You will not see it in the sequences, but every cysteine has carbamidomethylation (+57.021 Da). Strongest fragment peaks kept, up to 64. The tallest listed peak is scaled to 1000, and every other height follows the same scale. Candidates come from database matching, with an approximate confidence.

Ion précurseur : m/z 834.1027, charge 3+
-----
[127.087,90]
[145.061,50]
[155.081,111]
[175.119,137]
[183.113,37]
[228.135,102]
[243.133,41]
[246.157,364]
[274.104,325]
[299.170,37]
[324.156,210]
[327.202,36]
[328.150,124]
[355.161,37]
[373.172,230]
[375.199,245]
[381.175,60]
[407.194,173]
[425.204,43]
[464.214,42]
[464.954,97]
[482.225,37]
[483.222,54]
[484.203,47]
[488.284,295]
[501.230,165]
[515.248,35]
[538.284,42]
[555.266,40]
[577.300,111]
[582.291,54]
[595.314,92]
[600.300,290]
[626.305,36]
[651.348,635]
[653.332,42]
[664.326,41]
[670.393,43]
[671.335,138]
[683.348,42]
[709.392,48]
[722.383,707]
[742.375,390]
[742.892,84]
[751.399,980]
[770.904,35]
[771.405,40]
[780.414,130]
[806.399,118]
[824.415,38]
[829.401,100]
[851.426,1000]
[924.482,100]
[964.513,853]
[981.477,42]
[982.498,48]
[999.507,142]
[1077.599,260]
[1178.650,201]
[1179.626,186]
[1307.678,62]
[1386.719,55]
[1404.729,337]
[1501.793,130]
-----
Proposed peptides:
1. SGEVQVAASLGPPETLLEAYIEAR (prob. 99%)
Error: +0.2 ppm
Backbone bonds with an ion: 21 of 23
Organism: Homo sapiens
Observed mass: 2499.286 Da
Peak identities:
y7 851.426
y13 2+ 751.399
y8 964.513
y6 722.383
y5 651.348
b8 742.375
y2 246.157
y12 1404.729
b3 274.104
y4 488.284
b6 600.300
y9 1077.599
y3 375.199
b4 373.172
int PPE 324.156
y10 1178.650
b5 501.230
b11 999.507
b7 671.335
y1 175.119
y13 1501.793
int PET 328.150
int GP 155.081
int VQ 228.135
b9 829.401
b10-H2O 924.482
int GP-CO 127.087
y13-NH3 2+ 742.892
y11 1307.678
int GPPE 381.175
y12-H2O 1386.719
b5-H2O 483.222
b6-H2O 582.291
b2 145.061
b5-NH3 484.203
int PPET 425.204
b7-H2O 653.332
int PPETL 538.284
int LE 243.133
y14-H2O 2+ M+1 771.405
b4-H2O 355.161
int QVA 299.170
int VQV 327.202
y14-H2O 2+ 770.904

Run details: Material from Homo sapiens was analysed. Digestion enzyme: trypsin. The peptide ions were fragmented by HCD.